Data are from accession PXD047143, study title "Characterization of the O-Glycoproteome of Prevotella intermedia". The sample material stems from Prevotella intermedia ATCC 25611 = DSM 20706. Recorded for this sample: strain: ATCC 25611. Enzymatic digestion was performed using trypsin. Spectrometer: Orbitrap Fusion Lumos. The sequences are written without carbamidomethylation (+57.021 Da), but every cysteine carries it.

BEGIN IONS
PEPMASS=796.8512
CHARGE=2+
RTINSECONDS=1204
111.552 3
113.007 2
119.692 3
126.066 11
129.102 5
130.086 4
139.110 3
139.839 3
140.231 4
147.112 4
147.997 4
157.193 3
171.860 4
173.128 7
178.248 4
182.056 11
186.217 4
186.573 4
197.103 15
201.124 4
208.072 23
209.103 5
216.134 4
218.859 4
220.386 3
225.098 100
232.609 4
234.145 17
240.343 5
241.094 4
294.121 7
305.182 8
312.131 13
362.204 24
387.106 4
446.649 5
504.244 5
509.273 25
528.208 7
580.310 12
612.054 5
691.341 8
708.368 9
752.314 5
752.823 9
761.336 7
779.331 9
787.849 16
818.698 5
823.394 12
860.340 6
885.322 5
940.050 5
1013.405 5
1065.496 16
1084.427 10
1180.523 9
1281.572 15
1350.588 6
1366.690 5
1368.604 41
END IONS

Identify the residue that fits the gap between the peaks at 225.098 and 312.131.
Difference 87.033, in line with serine (S) (residue mass 87.032).

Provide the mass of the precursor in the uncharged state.
1591.688 Da. Working: subtract the proton mass 1.00728 from the m/z, then multiply by 2.

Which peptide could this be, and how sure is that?
1) AH[+15.9949]STDNQDQAFGASK - 90%

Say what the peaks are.
b2 = 225.098; y13 = 1368.604; y5 = 509.273; y4 = 362.204; y2 = 234.145; precursor-H2O++ = 787.849; y10 = 1065.496; y12 = 1281.572; a2 = 197.103; b3 = 312.131; y8 = 823.394; y6 = 580.310; b10 = 1084.427; y7 = 708.368; y14-NH3++ = 752.823; y11 = 1180.523; y7-NH3 = 691.341; y3 = 305.182; y14++ = 761.336; b3-H2O = 294.121; b5 = 528.208; y13-H2O = 1350.588; y1-H2O = 129.102; y1 = 147.112; y2-H2O = 216.134; y1-NH3 = 130.086; int H[+15.9949]S = 241.094

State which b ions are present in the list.
b2, b3, b5 and b10.